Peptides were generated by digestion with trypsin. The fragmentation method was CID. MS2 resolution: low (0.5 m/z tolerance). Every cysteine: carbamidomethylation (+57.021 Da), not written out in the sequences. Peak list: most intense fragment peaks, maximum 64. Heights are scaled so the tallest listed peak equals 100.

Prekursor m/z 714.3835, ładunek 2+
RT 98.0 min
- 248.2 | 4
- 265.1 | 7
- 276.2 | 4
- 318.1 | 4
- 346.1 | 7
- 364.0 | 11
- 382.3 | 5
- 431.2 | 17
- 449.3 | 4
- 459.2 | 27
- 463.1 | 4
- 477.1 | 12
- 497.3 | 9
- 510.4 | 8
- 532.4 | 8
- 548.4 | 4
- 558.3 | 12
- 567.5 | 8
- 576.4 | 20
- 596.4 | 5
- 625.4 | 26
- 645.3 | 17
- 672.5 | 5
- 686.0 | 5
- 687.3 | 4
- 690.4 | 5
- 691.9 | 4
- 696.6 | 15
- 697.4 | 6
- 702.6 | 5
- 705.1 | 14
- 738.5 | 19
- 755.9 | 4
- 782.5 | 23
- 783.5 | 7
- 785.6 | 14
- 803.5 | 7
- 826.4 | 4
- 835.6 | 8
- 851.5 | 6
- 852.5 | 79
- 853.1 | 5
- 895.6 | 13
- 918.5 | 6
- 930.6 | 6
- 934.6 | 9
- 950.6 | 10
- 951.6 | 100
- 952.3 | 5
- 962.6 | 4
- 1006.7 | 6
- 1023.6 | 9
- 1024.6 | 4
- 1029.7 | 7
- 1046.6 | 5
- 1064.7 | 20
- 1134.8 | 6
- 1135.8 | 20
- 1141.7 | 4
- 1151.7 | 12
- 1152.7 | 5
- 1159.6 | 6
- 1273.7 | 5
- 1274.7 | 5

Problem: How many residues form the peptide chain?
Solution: The peptide has 12 residues.

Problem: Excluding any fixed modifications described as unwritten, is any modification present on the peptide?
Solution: Yes, as follows: a heavy SILAC label on K12.

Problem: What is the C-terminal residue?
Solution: Residue: lysine (K).

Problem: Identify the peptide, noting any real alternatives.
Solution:
1. EYAIVNLDQLNK(+8.01), confident, 99%

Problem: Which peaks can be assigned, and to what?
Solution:
y3: 382.3
y4: 510.4
y5: 625.4
y6: 738.5
y7: 852.5
y8: 951.6
y9: 1064.7
y10: 1135.8
b5: 576.4
b6: 690.4
b7: 803.5
b8: 918.5
b10: 1159.6
b11: 1273.7
y7-NH3: 835.6
y8-NH3: 934.6
b3-H2O: 346.1
b4-H2O: 459.2
b5-H2O: 558.3
b6-H2O: 672.5
b9-NH3: 1029.7
b10-H2O: 1141.7
a2: 265.1
a4: 449.3
a5: 548.4
b11 13C: 1274.7

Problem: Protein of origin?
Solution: Large ribosomal subunit protein uL15 (rplO, A6QJ73), residues 73 to 84.

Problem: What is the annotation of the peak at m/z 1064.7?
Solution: Peak m/z 1064.7 -> y9: the last 9 residues (IVNLDQLNK), charge 1+.